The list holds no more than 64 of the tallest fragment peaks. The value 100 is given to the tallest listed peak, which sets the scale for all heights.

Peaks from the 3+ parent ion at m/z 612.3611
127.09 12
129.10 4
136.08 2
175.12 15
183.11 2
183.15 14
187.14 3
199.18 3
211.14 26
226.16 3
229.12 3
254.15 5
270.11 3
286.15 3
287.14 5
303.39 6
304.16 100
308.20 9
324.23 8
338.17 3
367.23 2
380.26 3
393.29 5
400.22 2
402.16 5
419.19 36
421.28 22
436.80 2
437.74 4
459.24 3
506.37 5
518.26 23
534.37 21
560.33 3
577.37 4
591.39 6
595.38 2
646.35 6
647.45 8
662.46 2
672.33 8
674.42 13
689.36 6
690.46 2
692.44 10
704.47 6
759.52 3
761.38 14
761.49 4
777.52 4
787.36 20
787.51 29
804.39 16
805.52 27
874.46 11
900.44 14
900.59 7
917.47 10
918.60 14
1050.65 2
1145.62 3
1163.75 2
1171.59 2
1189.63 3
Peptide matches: no reliable match
Observed mass: 1834.061 Da

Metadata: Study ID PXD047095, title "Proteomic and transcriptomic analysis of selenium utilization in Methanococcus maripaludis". This sample is of Methanococcus maripaludis origin. Cell pellets lysed in urea/thiourea, reduced with DTT, alkylated with iodoacetamide, trypsin digested, ZipTip C18 desalted; nanoLC on Acclaim PepMap C18 with label-free DDA on a Q Exactive HF via NanoMate. The sample: strain: JJ (DSM 2067); genome: CP026606; material: cells; medium: McSe medium. Protease used: trypsin. The fragmentation method was HCD.